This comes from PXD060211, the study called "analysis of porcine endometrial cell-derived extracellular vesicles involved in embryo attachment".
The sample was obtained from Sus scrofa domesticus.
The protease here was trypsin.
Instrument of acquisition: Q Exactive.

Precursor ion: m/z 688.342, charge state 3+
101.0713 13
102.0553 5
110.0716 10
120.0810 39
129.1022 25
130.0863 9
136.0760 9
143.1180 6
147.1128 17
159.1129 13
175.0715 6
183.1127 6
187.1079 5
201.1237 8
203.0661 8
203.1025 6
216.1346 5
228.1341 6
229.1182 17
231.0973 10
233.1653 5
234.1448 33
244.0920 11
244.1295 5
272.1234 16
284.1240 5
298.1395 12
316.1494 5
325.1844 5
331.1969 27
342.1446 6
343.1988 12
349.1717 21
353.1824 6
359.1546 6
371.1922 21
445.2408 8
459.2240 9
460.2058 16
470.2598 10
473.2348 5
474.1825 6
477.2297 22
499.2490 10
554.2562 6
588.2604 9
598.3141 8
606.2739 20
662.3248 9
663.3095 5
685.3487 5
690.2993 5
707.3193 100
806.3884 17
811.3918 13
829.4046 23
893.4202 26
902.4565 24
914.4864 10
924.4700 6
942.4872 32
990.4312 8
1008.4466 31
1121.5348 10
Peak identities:
- imm. Q, 101.07
- imm. E, 102.06
- y1-H2O, 129.10
- y1-NH3, 130.09
- y1, 147.11
- int SS, 175.07
- int VT-H2O, 183.11
- a2, 187.11
- int VT, 201.12
- int DS, 203.07
- int TE-CO, 203.10
- y2-H2O, 216.13
- int VQ, 228.13
- int LD, 229.12
- int TE, 231.10
- y2, 234.14
- int QD, 244.09
- a3, 244.13
- b3, 272.12
- int LDS-H2O, 298.14
- int LDS, 316.15
- a4, 343.20
- y3, 349.17
- b4-H2O, 353.18
- int TEQ, 359.15
- b4, 371.19
- y4-H2O, 459.22
- y4-NH3, 460.21
- b5, 470.26
- int TEQD, 474.18
- y4, 477.23
- y5-H2O, 588.26
- b6, 598.31
- y5, 606.27
- b7, 685.35
- y6-NH3, 690.30
- y6, 707.32
- y7, 806.39
- b9-H2O, 811.39
- b9, 829.40
- y8, 893.42
- b10-H2O, 924.47
- b10, 942.49
- y9-H2O, 990.43
- y9, 1008.45
- y10, 1121.53
Suggested sequence: VDGVVQSSGILDSVTEQDSK 99%
Mods: none; Molecular formula: C85H143N23O36; Calculated mass: 2062.0066 Da; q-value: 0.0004; Measured neutral mass: 2062.004 Da